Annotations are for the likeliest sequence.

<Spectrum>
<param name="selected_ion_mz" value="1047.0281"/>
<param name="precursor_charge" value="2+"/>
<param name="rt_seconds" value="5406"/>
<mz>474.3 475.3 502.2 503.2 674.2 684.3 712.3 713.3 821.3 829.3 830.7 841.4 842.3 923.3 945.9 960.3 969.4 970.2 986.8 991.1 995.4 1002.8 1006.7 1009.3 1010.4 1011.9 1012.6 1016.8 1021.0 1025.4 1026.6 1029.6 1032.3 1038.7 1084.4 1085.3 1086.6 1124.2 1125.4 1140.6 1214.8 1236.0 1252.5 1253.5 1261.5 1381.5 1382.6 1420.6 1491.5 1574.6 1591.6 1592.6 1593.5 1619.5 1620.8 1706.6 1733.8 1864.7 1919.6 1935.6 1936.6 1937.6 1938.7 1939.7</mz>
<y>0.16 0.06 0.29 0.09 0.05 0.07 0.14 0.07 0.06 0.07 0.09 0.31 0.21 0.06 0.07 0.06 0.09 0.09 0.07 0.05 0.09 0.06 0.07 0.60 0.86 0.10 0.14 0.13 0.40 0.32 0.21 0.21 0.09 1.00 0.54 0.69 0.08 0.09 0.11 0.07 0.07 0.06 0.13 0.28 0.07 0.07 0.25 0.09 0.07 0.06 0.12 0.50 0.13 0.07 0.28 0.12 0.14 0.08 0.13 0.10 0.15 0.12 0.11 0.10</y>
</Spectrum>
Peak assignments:
| m/z | ion |
|---|---|
| 674.2 | y5 |
| 821.3 | y6 |
| 1009.3 | y8 |
| 1124.2 | y9 |
| 1252.5 | y10 |
| 1381.5 | y11 |
| 1591.6 | y13 |
| 502.2 | b3 |
| 712.3 | b5 |
| 841.4 | b6 |
| 969.4 | b7 |
| 1084.4 | b8 |
| 1619.5 | b13 |
| 1574.6 | y13-NH3 |
| 684.3 | a5 |
| 474.3 | y3 or a3 |
| 503.2 | b3 isotope |
| 713.3 | b5 isotope |
| 842.3 | b6 isotope |
Proposed peptides:
* [+229.1629]-GTNPLEQDSTFAELWR | almost certain, 99%
Mods: a TMT 6/10/11-plex tag on the N-terminus; Matched intensity: 29%; Cleavages seen: 8 of 15; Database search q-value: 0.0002; Protein match: Glutamate receptor ionotropic, delta-1 (Grid1, Q61627); Protein's organism: Mus musculus; Order taken from the database: G1-N3, P4-L5, S9-T10, A12-E13, L14-R16

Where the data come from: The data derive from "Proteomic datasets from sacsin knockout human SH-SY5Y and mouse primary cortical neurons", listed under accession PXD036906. The sample analysed here came from Mus musculus. Protein digestion was performed with trypsin. Note that fragmentation was by CID. Fragment tolerance: 0.5 m/z.